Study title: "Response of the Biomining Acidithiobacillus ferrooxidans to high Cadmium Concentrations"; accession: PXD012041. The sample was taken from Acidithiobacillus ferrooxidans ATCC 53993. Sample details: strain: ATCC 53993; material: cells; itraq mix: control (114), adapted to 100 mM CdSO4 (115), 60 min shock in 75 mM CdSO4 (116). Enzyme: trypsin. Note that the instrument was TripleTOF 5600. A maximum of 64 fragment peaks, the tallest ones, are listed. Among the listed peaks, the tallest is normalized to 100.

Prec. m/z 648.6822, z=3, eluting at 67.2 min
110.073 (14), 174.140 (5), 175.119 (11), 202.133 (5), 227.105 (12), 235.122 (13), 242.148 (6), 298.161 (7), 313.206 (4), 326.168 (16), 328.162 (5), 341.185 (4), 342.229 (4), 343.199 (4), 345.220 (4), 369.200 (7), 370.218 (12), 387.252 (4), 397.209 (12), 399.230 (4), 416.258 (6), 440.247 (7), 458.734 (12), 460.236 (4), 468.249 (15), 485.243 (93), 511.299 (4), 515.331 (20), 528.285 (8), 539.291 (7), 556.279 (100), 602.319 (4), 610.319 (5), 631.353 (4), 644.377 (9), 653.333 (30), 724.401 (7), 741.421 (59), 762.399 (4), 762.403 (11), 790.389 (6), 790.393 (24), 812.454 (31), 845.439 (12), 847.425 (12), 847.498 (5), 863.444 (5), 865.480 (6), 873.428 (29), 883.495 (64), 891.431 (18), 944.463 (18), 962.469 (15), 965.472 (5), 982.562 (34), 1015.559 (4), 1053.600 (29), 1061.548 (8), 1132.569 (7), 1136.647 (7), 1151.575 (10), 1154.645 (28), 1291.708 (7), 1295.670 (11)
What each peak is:
y1 +R 175.119
y3 +AV 345.220
y4 +A 416.258
y5 +V 515.331
y6 +E 644.377
y7 +P 741.421
y8 +A 812.454
y9 +A 883.495
y10 +V 982.562
y11 +A 1053.600
y12 +T 1154.645
y13 +H 1291.708
b1 +[+144.1021]-G 202.133
b3 +PA 370.218
b4 +D 485.243
b5 +A 556.279
b6 +P 653.333
b7 +H 790.393
b8 +T 891.431
b9 +A 962.469
b10 +V 1061.548
b11 +A 1132.569
b12 2+ +A 602.319
y4-NH3 399.230
y7-NH3 724.401
y9-H2O 865.480
y12-H2O 1136.647
y18-NH3 2+ 863.444
b8-H2O 873.428
b9-H2O 944.463
a3 342.229
a5 528.285
a7 762.399
internal AVA 242.148
internal PEV 326.168
internal APEV 397.209
Imm-H 110.073
Assignment: [+144.1021]-GPADAPHTAVAAPEVAAVR
Posterior probability: 99%
Formula: C82[13C]3H138N25[15N]O26
Mass error: -5.1 ppm
Matched intensity: 79%
Cleavages seen: 16 of 18